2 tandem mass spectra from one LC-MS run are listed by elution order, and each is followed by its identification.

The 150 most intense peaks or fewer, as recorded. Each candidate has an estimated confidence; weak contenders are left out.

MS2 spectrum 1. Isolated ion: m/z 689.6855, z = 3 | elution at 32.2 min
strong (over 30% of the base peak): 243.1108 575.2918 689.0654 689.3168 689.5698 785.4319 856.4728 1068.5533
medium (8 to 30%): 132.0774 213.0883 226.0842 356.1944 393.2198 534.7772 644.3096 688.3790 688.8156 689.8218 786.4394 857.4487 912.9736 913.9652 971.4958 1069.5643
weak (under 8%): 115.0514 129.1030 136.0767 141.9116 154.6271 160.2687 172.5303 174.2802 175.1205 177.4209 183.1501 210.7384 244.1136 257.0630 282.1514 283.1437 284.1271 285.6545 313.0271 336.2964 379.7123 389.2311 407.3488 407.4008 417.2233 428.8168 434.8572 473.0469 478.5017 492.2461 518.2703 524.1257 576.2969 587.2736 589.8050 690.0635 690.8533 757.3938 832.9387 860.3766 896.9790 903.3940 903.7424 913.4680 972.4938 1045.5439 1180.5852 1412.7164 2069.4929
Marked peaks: 175.1205: y1 +R, 417.2233: y4 +GAN, 518.2703: y5 +T, 575.2918: y6 +G, 785.4319: y8 +PL, 393.2198: y8^2, 856.4728: y9 +A, 971.4958: y10 +D, 1068.5533: y11 +P, 534.7772: y11^2, 832.9387: y16^2, 896.9790: y17^2 +K, 589.8050: y12-H2O^2, 213.0883: int. PD, 243.1108: int. GAN, 284.1271: int. PDA, 244.1136: int. GAN 13C, 576.2969: y6 13C, 786.4394: y8 13C, 972.4938: y10 13C, 1069.5643: y11 13C
Peptide matches:
* SWKPRSQQPDAPLGTGANR as its M+1 isotope - very likely, 85%
Chemical formula: C88H140N30O28 | From protein: Gastrin (GAST, P01350) | Measured neutral mass: 2066.035 Da (M+1 peak)

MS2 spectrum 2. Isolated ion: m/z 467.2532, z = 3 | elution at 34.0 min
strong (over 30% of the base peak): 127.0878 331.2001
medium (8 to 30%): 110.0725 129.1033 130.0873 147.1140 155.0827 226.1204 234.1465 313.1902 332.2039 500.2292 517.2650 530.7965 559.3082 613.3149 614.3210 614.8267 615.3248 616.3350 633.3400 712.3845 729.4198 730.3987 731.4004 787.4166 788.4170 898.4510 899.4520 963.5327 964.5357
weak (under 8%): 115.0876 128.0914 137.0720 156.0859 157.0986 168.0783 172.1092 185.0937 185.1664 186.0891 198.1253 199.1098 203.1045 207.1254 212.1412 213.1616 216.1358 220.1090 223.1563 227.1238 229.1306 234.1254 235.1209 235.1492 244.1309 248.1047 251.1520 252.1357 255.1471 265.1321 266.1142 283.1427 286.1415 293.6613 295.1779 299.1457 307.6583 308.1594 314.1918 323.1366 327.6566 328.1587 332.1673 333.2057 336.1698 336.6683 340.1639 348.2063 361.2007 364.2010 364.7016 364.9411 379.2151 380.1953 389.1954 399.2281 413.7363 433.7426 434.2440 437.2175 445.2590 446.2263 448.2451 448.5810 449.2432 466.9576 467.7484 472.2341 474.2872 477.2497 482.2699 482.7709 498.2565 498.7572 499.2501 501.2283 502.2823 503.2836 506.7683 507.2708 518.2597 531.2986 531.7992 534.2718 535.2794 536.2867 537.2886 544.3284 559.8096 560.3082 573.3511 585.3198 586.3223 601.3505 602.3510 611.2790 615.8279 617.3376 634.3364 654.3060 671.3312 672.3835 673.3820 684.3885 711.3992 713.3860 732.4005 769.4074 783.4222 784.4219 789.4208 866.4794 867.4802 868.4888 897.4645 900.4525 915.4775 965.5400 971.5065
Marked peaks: 147.1140: y1 +K, 234.1465: y2 +S, 331.2001: y3 +P, 446.2263: y4 +D, 517.2650: y5 +A, 616.3350: y6 +V, 729.4198: y7 +L, 866.4794: y8 +H, 433.7426: y8^2, 963.5327: y9 +P, 482.2699: y9^2, 530.7965: y10^2 +P, 559.3082: y11^2 +G, 448.2451: y13^3 +PQ, 155.0827: b2 +GP, 283.1427: b3 +Q, 340.1639: b4 +G, 437.2175: b5 +P, 534.2718: b6 +P, 671.3312: b7 +H, 336.1698: b7^2, 129.1033: y1-H2O, 130.0873: y1-NH3, 216.1358: y2-H2O, 313.1902: y3-H2O, 157.0986: y3-H2O^2, 499.2501: y5-H2O, 614.8267: y12-NH3^2, 137.0720: b2-H2O, 265.1321: b3-H2O, 266.1142: b3-NH3, 323.1366: b4-NH3, 654.3060: b7-NH3, 327.6566: b7-NH3^2, 127.0878: a2, 255.1471: a3, 185.0937: int. PS, 185.1664: int. LV-CO, 186.0891: int. QG, 198.1253: int. PQ-CO, 207.1254: int. PH-CO, 213.1616: int. LV, 223.1563: int. HL-CO, 226.1204: int. PQ, 235.1209: int. PH, 251.1520: int. HL, 252.1357: int. GPP, 286.1415: int. VAD, 348.2063: int. PHL, 380.1953: int. PQGP, 389.1954: int. GPPH, 399.2281: int. LVAD, 445.2590: int. PPHL, 477.2497: int. PQGPP, 544.3284: int. PPHLV, 633.3400: int. PHLVAD, 110.0725: immonium H, 128.0914: a2 13C, 156.0859: b2 13C, 227.1238: int. PQ 13C, 235.1492: y2 13C, 314.1918: y3-H2O 13C, 328.1587: b7-NH3^2 13C, 332.2039: y3 13C, 333.2057: y3 13C2, 336.6683: b7^2 13C, 434.2440: y8^2 13C, 448.5810: y13^3 13C, 482.7709: y9^2 13C, 531.2986: y10^2 13C, 531.7992: y10^2 13C2, 535.2794: b6 13C, 559.8096: y11^2 13C, 560.3082: y11^2 13C2, 615.3248: y12-NH3^2 13C, 615.8279: y12-NH3^2 13C2, 617.3376: y6 13C, 867.4802: y8 13C, 868.4888: y8 13C2, 964.5357: y9 13C, 965.5400: y9 13C2
Peptide matches:
* GPQGPPHLVADPSK - near certain, 99%
Chemical formula: C62H98N18O19 | From protein: Gastrin (GAST, P01350) | Measured neutral mass: 1398.738 Da

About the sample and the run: Material from Homo sapiens was analysed. Fragmentation mode: HCD.